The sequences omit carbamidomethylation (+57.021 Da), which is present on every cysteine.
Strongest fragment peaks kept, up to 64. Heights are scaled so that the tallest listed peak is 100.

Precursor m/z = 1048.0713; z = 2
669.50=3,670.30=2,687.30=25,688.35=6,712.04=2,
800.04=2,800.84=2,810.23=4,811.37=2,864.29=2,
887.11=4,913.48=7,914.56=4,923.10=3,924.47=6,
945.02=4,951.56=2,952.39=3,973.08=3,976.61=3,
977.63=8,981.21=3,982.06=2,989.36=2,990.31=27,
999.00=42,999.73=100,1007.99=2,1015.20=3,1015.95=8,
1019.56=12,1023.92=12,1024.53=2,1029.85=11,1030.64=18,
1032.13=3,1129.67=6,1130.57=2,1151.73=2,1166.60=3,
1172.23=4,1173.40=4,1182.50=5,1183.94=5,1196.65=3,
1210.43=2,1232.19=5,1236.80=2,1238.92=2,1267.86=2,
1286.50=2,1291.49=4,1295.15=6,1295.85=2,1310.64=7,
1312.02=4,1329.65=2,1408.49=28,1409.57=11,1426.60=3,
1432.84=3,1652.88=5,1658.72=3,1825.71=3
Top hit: RLS[Phospho]LLFLGSDIIPGSTPTK (confidence 0.95)
Formula: C92H156N23O30P; Bond coverage: 4 of 18; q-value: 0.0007; From protein: Ral guanine nucleotide dissociation stimulator-like 1 (Rgl1, Q60695); Residues: 518-536; Taxon: Mus musculus; Stretches of unproven order: R1-L5, L7-D10, P13-K19
Peak assignments:
ion	m/z
y7	687.30
y7 isotope	688.35
b6	810.23
b6 isotope	811.37
y9	913.48
y9 isotope	914.56
a8	952.39
precursor-H3PO4^2	999.00
b10	1182.50
b12-H3PO4	1310.64
b12	1408.49
b12 isotope	1409.57
y14	1432.84
b16-H3PO4	1652.88

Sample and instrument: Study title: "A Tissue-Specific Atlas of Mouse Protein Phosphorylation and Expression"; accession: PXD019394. Taxon: Mus musculus. Conditions of this sample: run type: fraction series; material: testis; extract: phosphopeptides, SCX-IMAC enrichment; fraction: 7. The digestion used trypsin. Setup: LTQ Orbitrap, CID. Expect fragment mass errors of up to 0.5 m/z.